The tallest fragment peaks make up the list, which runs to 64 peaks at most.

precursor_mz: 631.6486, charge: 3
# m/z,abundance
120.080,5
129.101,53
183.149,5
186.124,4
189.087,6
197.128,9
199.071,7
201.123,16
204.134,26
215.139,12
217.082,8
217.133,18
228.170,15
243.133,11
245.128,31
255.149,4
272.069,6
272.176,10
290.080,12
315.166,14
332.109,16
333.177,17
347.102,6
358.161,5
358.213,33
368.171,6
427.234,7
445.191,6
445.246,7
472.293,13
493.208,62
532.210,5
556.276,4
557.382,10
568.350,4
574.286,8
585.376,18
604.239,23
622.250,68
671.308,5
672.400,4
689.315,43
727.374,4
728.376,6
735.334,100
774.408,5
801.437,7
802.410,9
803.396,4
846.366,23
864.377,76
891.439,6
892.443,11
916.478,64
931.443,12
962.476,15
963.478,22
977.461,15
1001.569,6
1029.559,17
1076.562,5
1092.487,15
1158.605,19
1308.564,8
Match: KVPFISEDLELEC[+57.0215]EGK, 0.99
Chemical formula: C83H133N19O29S; Monoisotopic mass: 1891.9237 Da; Precursor error: +0.1 ppm; Matched intensity: 87%; From protein: Photosystem I reaction center subunit N, chloroplastic (KIW84_052037, A0A9D4WLL5); Position in protein: 142-157; Protein's organism: Pisum sativum; Measured neutral mass: 1891.924 Da; Residues the ladder does not order: K1-V2, P3-F4, S6-E7, G15-K16
Peak identities: imm F at 120.08; y1-H2O at 129.10; y2-H2O at 186.12; SE-CO internal at 189.09; VP internal at 197.13; SE-H2O internal at 199.07; IS internal at 201.12; y2 at 204.13; LE-CO internal at 215.14; SE internal at 217.08; PF-CO internal at 217.13; b2 at 228.17; LE internal at 243.13; PF internal at 245.13; EC[+57.0215]-H2O internal at 272.07; EC[+57.0215] internal at 290.08; y3-H2O at 315.17; SED internal at 332.11; y3 at 333.18; C[+57.0215]EG internal at 347.10; EDL internal at 358.16; PFI internal at 358.21; y6^2 at 368.17; ISED internal at 445.19; PFIS internal at 445.25; b4 at 472.29; y4 at 493.21; ELEC[+57.0215] internal at 532.21; a5 at 557.38; b5-NH3 at 568.35; PFISE internal at 574.29; b5 at 585.38; y5-H2O at 604.24; y5 at 622.25; PFISED internal at 689.32; y6 at 735.33; y7-H2O at 846.37; y7 at 864.38; b8 at 916.48; y8 at 977.46; a9 at 1001.57; b9 at 1029.56; y9 at 1092.49; b10 at 1158.61; y11 at 1308.56

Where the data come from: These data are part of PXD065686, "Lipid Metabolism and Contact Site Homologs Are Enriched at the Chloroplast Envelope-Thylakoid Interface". The sample was taken from Lathyrus oleraceus. The sample: material: chloroplast membrane fraction; extract: sucrose gradient membrane fraction, in-gel tryptic digest. Enzyme: trypsin. Data were collected on Orbitrap Eclipse.